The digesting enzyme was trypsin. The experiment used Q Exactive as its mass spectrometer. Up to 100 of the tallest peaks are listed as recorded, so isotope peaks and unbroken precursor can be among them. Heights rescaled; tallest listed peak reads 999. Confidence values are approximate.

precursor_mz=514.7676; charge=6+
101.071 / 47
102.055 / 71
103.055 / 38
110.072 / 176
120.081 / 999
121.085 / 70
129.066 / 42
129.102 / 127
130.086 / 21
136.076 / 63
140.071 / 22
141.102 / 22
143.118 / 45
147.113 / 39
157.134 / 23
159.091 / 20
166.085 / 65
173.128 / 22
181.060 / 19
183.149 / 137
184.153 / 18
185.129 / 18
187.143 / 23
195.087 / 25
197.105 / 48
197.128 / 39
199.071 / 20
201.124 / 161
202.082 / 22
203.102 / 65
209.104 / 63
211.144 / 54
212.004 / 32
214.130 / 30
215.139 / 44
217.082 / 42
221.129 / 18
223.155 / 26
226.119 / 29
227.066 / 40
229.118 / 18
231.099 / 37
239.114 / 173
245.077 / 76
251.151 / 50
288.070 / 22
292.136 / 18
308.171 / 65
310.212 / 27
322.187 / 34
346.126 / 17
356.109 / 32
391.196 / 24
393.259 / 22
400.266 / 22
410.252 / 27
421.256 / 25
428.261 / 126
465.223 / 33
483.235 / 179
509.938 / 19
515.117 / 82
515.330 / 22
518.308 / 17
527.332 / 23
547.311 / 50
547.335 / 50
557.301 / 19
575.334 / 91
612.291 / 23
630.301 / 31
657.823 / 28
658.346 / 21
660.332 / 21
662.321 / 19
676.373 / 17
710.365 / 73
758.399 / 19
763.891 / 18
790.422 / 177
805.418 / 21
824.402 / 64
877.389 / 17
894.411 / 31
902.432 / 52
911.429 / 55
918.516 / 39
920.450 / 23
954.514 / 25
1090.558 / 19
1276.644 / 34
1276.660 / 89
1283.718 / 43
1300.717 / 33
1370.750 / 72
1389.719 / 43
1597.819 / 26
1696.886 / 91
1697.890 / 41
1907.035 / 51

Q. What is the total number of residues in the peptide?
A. Residue count: 26.

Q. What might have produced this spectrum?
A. GRLTFTEDEQPIVAHIWGDKPENFRK (prob. 99%)

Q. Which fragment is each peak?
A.
120.081  immonium F
790.422  y6
110.072  immonium H
183.149  internal PI-CO
129.102  y1-H2O
428.261  b4
575.334  b5
1696.886  y14
245.077  internal ED
102.055  immonium E
121.085  immonium F+i
203.102  internal TE-CO
308.171  internal VAH
209.104  internal AH
211.144  internal PI
902.432  b8-H2O
1907.035  y16
547.335  a5
251.151  internal HI
197.105  b2-NH3
101.071  immonium Q
215.139  internal LT
1389.719  y11
217.082  internal ED-CO
1697.890  y14+i
227.066  internal ED-H2O
147.113  y1
197.128  internal LT-H2O
918.516  y7
231.099  internal TE
322.187  internal AHI
1276.644  y10
630.301  y10-NH3^2
214.130  b2
226.119  internal QP
410.252  b4-H2O
310.212  internal PIV
1597.819  y13
223.155  internal HI-CO
421.256  internal IVAH
920.450  b8
187.143  internal LT-CO
400.266  a4
805.418  b7
130.086  y1-NH3
159.091  immonium W
1090.558  y9
763.891  y12^2
184.153  internal PI-CO+i
676.373  b6
518.308  internal RLTF
346.126  internal TED

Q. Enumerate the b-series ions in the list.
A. b2, b4, b5, b6, b7 and b8.

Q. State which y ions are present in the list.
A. y1, y6, y7, y9, y10, y11, y12, y13, y14 and y16.

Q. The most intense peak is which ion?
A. The peak at m/z 120.081 is the ion immonium F, which here means the immonium ion of phenylalanine.

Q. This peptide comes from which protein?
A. Probable tRNA-dihydrouridine synthase 2 (dus2, O31546), residues 61 to 86.